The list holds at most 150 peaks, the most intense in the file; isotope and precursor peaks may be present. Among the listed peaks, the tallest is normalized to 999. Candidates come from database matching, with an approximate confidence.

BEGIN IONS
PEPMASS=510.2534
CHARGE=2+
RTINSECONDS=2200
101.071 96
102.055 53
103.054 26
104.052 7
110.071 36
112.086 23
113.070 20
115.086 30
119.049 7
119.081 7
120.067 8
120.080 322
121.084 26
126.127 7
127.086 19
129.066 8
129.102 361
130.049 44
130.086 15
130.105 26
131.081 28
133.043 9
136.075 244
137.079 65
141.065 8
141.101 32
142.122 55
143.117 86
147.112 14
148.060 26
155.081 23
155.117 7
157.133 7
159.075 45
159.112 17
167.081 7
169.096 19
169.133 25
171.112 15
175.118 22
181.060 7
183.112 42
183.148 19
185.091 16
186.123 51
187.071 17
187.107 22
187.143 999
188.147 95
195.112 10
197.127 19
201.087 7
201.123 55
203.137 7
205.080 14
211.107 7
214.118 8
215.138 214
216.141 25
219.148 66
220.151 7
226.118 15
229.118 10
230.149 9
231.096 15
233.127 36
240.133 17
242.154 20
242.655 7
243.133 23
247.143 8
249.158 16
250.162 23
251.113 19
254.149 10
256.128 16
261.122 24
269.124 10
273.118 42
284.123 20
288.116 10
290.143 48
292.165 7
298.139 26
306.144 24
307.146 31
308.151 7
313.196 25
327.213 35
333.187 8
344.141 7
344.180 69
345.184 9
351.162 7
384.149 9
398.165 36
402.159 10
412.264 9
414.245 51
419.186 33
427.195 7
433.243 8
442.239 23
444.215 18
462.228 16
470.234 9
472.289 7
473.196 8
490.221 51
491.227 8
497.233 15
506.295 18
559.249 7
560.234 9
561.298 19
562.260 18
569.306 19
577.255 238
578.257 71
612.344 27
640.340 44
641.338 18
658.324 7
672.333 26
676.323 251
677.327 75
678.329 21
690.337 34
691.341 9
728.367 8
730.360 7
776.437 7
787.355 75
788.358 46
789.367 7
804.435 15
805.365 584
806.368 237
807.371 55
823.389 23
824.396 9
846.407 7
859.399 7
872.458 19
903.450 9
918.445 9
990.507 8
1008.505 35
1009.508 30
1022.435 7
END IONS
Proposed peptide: TIEVSAERD [secure]
Modified residues: none
Chemical formula: C41H70N12O18
Theoretical neutral mass: 1018.4931 Da
Error: -0.8 ppm
Matched intensity: 55%
Order not fixed by the main ion series: R8-D9
Fragment ions: Imm-E = 102.055 | Imm-R-NH3 = 112.086 | int. SA-CO = 131.081 | int. SA-H2O = 141.065 | int. SA = 159.075 | int. VS-CO = 159.112 | int. VS-H2O = 169.096 | int. VS = 187.107 | a2 = 187.143 | a2 M+1 = 188.147 | b2-H2O = 197.127 | int. AE = 201.087 | int. EV-CO = 201.123 | int. EV-H2O = 211.107 | b2 = 215.138 | b2 M+1 = 216.141 | int. EV = 229.118 | int. IE = 243.133 | y2-NH3 = 273.118 | int. SAE = 288.116 | y2 = 290.143 | b3 = 344.180 | b3 M+1 = 345.184 | y3-NH3 = 402.159 | y3 = 419.186 | int. SAER = 444.215 | y4-NH3 = 473.196 | y4 = 490.221 | y4 M+1 = 491.227 | y5-H2O = 559.249 | y5-NH3 = 560.234 | y5 = 577.255 | y5 M+1 = 578.257 | y6 = 676.323 | y6 M+1 = 677.327 | y6 M+2 = 678.329 | b7 = 730.360 | y7-H2O = 787.355 | y7-H2O M+1 = 788.358 | y7-H2O M+2 = 789.367 | y7 = 805.365 | y7 M+1 = 806.368 | y7 M+2 = 807.371 | y8 = 918.445

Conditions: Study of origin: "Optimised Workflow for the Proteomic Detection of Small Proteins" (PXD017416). The sample derives from Bacillus subtilis subsp. subtilis str. 168. Sample details: strain: 168 trp+; material: cells (intracellular proteins); extract: Lys-C digest; method: Q Exactive, HCD. Fragmentation | HCD.